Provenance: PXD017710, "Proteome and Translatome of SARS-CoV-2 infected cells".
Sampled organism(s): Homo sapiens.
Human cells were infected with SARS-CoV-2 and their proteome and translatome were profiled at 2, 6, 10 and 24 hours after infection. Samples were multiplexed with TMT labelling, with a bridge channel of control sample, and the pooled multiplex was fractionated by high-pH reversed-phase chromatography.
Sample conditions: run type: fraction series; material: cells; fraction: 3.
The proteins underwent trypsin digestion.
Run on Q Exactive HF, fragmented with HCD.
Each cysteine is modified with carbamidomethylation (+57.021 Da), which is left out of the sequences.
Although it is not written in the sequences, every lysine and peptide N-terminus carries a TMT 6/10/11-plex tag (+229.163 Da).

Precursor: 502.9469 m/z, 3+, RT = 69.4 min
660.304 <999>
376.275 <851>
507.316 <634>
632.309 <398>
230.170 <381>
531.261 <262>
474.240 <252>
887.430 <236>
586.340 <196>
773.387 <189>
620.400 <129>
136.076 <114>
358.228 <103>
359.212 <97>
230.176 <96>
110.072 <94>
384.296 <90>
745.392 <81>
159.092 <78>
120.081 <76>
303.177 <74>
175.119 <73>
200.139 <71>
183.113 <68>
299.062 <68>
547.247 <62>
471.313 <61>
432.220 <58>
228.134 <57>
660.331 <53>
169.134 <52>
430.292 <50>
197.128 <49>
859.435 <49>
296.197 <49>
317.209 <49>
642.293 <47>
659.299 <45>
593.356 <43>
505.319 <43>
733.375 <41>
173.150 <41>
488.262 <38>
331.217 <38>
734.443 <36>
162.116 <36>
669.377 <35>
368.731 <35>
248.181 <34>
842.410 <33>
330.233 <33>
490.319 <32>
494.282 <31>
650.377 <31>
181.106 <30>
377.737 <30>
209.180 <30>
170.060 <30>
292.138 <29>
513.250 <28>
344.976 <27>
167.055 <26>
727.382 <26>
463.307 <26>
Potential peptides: {"EDGELNLMK": "99%"}
Modified residues: only the fixed ones
Precursor mass error: +1.6 ppm
Explained intensity: 67%
Bond coverage: 8 of 8
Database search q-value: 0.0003
Species: Homo sapiens
Order not fixed by the main ion series: none
Explained peaks: 200.139 -> LN-CO internal, 228.134 -> LN internal, 230.170 -> intact tag, 331.217 -> a1, 359.212 -> b1, 376.275 -> y1, 474.240 -> b2, 507.316 -> y2, 513.250 -> b3-H2O, 531.261 -> b3, 620.400 -> y3, 632.309 -> a4, 642.293 -> b4-H2O, 660.304 -> b4, 734.443 -> y4, 745.392 -> a5, 773.387 -> b5, 859.435 -> a6, 887.430 -> b6